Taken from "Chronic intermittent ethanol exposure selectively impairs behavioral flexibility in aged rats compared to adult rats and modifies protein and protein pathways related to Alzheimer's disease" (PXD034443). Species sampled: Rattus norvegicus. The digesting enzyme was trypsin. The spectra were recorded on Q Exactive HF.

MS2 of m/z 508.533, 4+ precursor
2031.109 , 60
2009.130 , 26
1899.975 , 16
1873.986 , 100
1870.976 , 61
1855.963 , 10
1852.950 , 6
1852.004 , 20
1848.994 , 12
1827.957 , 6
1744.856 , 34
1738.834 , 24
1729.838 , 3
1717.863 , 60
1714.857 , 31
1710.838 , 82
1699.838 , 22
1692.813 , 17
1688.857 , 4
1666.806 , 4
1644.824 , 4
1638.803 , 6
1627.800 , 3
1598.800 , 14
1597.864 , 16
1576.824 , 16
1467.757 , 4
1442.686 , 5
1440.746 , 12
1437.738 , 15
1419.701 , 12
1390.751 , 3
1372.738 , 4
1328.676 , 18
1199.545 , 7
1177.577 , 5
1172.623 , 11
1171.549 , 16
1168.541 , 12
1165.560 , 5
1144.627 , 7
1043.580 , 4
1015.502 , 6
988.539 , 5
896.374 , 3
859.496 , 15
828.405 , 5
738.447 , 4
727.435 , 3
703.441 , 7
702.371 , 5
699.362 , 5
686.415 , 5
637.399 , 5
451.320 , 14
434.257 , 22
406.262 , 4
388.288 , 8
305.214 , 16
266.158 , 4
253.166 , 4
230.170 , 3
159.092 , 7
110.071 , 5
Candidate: none found
Neutral mass: 2030.103 Da